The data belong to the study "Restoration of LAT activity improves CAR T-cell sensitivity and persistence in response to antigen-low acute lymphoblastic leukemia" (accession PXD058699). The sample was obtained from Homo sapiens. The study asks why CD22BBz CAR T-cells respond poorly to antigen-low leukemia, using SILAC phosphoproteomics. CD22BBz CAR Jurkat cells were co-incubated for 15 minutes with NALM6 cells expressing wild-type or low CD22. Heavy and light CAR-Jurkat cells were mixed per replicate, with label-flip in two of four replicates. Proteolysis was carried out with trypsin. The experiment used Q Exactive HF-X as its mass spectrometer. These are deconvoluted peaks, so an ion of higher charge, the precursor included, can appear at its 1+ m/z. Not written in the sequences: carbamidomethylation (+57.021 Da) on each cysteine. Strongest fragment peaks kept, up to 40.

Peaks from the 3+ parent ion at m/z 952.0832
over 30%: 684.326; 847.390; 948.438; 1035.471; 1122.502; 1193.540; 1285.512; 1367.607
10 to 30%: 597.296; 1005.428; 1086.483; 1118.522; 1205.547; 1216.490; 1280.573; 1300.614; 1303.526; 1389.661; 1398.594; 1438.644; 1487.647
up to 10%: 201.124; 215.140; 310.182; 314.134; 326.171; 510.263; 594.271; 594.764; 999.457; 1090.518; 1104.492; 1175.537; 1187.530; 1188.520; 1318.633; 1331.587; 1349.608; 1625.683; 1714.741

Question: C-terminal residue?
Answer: Arginine (R)

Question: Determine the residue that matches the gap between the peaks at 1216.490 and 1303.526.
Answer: The gap is 87.036, which matches serine (S), residue mass 87.032.

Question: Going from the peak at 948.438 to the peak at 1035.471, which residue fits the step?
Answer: The step is 87.033; serine (S) has residue mass 87.032 and matches it.

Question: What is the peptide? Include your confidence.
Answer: DPTDDVHGS(+79.97)VLSLASSASSTYSSAEER(+6.02) (confidence 85%); or DPT(+79.97)DDVHGSVLSLASSASSTYSSAEER(+6.02) (confidence 15%)
These differ only in where the modification sits.

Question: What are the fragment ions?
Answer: 310.182: y(2) +ER(+6.02); 510.263: y(4) +AE; 597.296: y(5) +S; 684.326: y(6) +S; 847.390: y(7) +Y; 948.438: y(8) +T; 1035.471: y(9) +S; 1122.502: y(10) +S; 1193.540: y(11) +A; 1280.573: y(12) +S; 1367.607: y(13) +S; 1438.644: y(14) +A; 314.134: b(3) +DPT; 1216.490: b(11); 1303.526: b(12) +S; 1487.647: b(14) +LA; 1104.492: y(10)-18; 1175.537: y(11)-18; 1005.428: b(10)-98; 1118.522: b(11)-98; 1205.547: b(12)-98; 1285.512: b(12)-18; 1318.633: b(13)-98; 1398.594: b(13)-18; 1389.661: b(14)-98; 1714.741: b(17)-18; 201.124: internal LS